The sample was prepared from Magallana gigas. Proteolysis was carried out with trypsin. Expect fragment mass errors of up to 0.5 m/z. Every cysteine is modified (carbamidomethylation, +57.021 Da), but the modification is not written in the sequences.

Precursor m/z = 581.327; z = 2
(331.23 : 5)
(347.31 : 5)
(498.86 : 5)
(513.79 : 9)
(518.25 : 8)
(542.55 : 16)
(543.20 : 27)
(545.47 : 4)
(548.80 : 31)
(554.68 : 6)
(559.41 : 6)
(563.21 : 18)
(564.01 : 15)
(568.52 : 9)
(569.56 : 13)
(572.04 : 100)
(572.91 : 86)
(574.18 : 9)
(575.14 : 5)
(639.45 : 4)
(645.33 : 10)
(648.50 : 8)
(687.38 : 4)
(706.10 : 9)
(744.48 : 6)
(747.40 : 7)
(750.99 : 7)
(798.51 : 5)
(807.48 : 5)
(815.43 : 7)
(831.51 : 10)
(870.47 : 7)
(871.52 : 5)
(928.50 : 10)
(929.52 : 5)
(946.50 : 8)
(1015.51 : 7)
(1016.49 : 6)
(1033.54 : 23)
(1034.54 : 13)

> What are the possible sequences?
KSDSGLVQISK
P(correct): 99%

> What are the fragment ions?
347.31 (y3), 744.48 (y7), 831.51 (y8), 946.50 (y9), 1033.54 (y10), 331.23 (b3), 815.43 (b8), 928.50 (b9), 798.51 (b8-NH3), 572.04 (precursor-H2O^2), 1034.54 (y10+i)

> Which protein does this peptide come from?
Uncharacterized protein (A0A8W8L151), residues 97 to 107; it is shared, with other genes numbering 1.